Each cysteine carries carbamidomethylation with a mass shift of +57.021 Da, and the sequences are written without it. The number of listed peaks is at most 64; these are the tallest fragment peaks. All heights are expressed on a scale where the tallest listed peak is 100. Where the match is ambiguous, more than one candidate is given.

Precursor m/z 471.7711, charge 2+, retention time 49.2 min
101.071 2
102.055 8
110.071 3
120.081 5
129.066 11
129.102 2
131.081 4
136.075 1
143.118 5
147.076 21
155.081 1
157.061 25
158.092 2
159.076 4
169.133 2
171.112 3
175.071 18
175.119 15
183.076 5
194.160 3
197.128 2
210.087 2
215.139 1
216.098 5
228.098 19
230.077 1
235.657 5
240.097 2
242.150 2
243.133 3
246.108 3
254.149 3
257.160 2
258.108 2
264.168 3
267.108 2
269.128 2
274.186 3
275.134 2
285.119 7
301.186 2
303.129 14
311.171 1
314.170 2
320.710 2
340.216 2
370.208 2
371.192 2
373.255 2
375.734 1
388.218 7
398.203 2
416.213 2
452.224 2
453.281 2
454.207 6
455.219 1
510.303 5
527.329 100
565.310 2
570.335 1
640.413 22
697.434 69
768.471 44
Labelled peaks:
175.119 y1 +R
274.186 y2 +V
373.255 y3 +V
527.329 y5 +GP
264.168 y5++
640.413 y6 +L
320.710 y6++
697.434 y7 +G
768.471 y8 +A
175.071 b2 +SS
246.108 b3 +A
303.129 b4 +G
416.213 b5 +L
158.092 y1-NH3
257.160 y2-NH3
453.281 y4-NH3
510.303 y5-NH3
157.061 b2-H2O
228.098 b3-H2O
285.119 b4-H2O
398.203 b5-H2O
147.076 a2
275.134 a4
388.218 a5
101.071 internal AG-CO
129.066 internal AG
131.081 internal SA-CO
143.118 internal GL-CO
155.081 internal GP
159.076 internal SA
169.133 internal PV-CO
171.112 internal GL
197.128 internal PV
216.098 internal SAG
242.150 internal AGL
254.149 internal GPV
Peptide: SSAGLGPVVR
Probability: 0.99
Modified residues: none; Formula: C40H71N13O13; Calculated monoisotopic mass: 941.5294 Da; Share of listed intensity explained: 86%; Protein: Insulin-like growth factor-binding protein 3 (IGFBP3, P17936); Protein's organism: Homo sapiens; Observed mass: 941.528 Da

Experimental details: The analysed material came from Homo sapiens. Experimental condition: extract: depleted plasma, basic reversed-phase peptide fraction; fraction: 5. Frag. method: HCD.